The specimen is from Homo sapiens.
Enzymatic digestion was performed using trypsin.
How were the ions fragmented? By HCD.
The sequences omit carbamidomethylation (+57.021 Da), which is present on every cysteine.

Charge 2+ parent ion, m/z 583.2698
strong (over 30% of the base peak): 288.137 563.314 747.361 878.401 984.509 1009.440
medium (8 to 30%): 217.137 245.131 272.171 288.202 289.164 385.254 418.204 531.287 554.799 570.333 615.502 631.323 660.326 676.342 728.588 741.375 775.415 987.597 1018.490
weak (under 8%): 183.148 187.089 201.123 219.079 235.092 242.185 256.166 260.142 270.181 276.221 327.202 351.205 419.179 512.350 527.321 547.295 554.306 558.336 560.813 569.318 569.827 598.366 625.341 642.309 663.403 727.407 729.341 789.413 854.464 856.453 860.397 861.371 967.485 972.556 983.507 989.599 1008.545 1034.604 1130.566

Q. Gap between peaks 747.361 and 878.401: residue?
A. The spacing of 131.040 matches methionine (M), whose residue mass is 131.040.

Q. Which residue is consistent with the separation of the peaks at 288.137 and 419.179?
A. The residue mass of methionine (M) is 131.040, which matches the gap of 131.042.

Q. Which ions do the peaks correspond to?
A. 289.164 [y2], 418.204 [y3], 531.287 [y4], 660.326 [y5], 747.361 [y6], 878.401 [y7], 1009.440 [y8], 288.137 [b2], 419.179 [b3], 860.397 [y7-H2O], 861.371 [y7-NH3], 260.142 [a2], 219.079 [internal-MS]

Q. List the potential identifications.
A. [Carbamyl]-LMMSELENR, probability 0.99

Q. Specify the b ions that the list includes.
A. b2 and b3.

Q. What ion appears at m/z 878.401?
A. m/z 878.401 is identified as y7, representing the last 7 residues (MSELENR), charge 1+.

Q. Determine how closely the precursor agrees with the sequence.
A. The calculated m/z equals 583.2706; accordingly, the error equals -1.4 ppm.

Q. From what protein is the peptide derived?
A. Adenylate kinase 4, mitochondrial (AK4, P27144), residues 72 to 80.